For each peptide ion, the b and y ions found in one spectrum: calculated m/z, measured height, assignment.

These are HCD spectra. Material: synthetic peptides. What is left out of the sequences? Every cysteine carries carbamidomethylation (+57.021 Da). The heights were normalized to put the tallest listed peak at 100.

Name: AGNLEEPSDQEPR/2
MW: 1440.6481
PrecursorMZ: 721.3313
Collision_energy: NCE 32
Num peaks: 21
129.066 3 b(2)
175.119 1 y(1)
243.109 37 b(3)
272.172 18 y(2)
356.193 8 b(4)
366.170 1 y(6) 2+
401.214 2 y(3)
414.696 3 y(7) 2+
479.217 1 y(8) 2+
485.235 5 b(5)
529.273 14 y(4)
600.281 1 y(10) 2+
614.278 4 b(6)
644.300 2 y(5)
731.332 4 y(6)
828.385 100 y(7)
913.390 1 b(9)
957.427 35 y(8)
1086.470 34 y(9)
1170.491 1 b(11)
1199.554 5 y(10)

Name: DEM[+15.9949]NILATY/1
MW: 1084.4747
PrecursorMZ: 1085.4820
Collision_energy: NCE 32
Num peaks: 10
182.081 2 y(1)
245.077 10 b(2)
283.129 6 y(2)
354.166 1 y(3)
392.112 72 b(3)
506.155 100 b(4)
619.239 88 b(5)
732.323 8 b(6)
803.360 4 b(7)
904.408 1 b(8)

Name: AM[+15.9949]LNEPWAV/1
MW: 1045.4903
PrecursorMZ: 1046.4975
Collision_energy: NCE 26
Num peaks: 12
219.080 7 b(2)
332.164 4 b(3)
375.203 5 y(3)
446.207 7 b(4)
472.255 100 y(4)
575.249 38 b(5)
601.298 9 y(5)
672.302 4 b(6)
715.341 3 y(6)
828.425 4 y(7)
858.381 17 b(7)
929.419 30 b(8)

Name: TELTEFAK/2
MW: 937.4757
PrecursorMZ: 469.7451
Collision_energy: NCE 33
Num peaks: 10
147.113 18 y(1)
218.150 20 y(2)
231.098 81 b(2)
298.158 1 y(5) 2+
344.182 13 b(3)
365.218 31 y(3)
494.261 17 y(4)
595.309 49 y(5)
708.393 100 y(6)
837.435 16 y(7)